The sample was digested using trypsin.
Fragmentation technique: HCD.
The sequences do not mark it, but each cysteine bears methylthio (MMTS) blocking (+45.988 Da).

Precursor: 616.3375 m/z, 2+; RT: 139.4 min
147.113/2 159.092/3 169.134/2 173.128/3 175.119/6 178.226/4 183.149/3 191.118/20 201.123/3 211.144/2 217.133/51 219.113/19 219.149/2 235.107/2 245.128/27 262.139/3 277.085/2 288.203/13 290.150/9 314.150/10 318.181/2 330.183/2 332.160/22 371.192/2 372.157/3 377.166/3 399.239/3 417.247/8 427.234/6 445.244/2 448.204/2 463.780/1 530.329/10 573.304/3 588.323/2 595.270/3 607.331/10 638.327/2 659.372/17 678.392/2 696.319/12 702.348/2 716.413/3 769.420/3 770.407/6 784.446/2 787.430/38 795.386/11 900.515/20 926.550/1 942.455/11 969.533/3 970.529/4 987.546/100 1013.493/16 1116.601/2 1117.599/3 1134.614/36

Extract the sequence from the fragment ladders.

Since the precursor at m/z 616.3375 has charge 2+, its neutral mass is 1230.660 Da.

Reading from the C-terminal end, the y series starts at water plus a proton (19.018):
y1 175.119: +156.101 = R
y2 288.203: +113.084 = L/I
y3 417.247: +129.044 = E
y4 530.329: +113.082 = L/I
y5 659.372: +129.043 = E
y6 787.430: +128.058 = Q
y7 900.515: +113.085 = L/I
y8 987.546: +87.031 = S
y9 1134.614: +147.068 = F
From the last y ion to the intact peptide (MH+): 97.05 = P

b series, reading in from the N-terminus, initial value a proton (1.007):
b2 245.128: +244.121 = perhaps F + P, or L/I + M (order unknown)
b3 332.160: +87.032 = S
b4 445.244: +113.084 = L/I
b5 573.304: +128.060 = Q
b6 702.348: +129.044 = E

The match is PFSIQELELR (calculated mass 1230.661 Da). The ladders do not distinguish L from I.

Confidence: 0.99
Labelled peaks:
- y1, 175.12
- y2, 288.20
- y3, 417.25
- y4, 530.33
- y5, 659.37
- y6, 787.43
- y7, 900.52
- y8, 987.55
- y9, 1134.61
- b2, 245.13
- b3, 332.16
- b4, 445.24
- b5, 573.30
- b6, 702.35
- y3-H2O, 399.24
- y6-H2O, 769.42
- y6-NH3, 770.41
- y8-H2O, 969.53
- y8-NH3, 970.53
- y9-H2O, 1116.60
- b3-H2O, 314.15
- b4-H2O, 427.23
- a2, 217.13
- prec-H2O++, 607.33
- internal-SI-CO, 173.13
- internal-SI, 201.12
- internal-FS, 235.11
- internal-IQE, 371.19